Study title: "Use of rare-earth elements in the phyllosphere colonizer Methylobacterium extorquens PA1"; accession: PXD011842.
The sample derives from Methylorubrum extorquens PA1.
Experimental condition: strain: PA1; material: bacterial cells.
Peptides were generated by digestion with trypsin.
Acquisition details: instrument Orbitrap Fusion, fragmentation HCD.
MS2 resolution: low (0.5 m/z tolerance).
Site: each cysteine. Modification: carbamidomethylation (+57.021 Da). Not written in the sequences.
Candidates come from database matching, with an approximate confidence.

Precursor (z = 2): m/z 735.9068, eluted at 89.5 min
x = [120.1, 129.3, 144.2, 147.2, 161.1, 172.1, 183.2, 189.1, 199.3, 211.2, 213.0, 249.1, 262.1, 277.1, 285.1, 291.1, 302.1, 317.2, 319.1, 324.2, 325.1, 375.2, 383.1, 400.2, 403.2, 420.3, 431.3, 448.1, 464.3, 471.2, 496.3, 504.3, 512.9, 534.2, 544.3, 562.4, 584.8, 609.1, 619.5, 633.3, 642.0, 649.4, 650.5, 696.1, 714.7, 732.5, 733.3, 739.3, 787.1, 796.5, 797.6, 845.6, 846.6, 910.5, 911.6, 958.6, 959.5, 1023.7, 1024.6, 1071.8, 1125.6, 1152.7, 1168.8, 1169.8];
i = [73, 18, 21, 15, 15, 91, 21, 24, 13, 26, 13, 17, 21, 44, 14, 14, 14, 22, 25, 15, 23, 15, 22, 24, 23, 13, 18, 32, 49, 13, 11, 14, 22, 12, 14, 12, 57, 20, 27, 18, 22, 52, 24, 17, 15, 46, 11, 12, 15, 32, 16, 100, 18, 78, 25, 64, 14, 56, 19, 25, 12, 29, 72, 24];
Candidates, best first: {"TSNPLILLDEIDK": "99%"}
PTMs: none; Molecular formula: C65H111N15O23; Precursor error: +0.9 ppm; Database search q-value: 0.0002; Order not shown by the fragments: T1-S2
Peak labels: y1-18 (129.3), y1 (147.2), a2 (161.1), b2 (189.1), y2 (262.1), b3-18 (285.1), y3 (375.2), b4 (400.2), b5-17 (496.3), y4 (504.3), y10(2+) (584.8), y5 (619.5), y11(2+) (642.0), y6 (732.5), y6 isotope (733.3), y7 (845.6), y7 isotope (846.6), y8 (958.6), y8 isotope (959.5), y9 (1071.8), y10 (1168.8), y10 isotope (1169.8)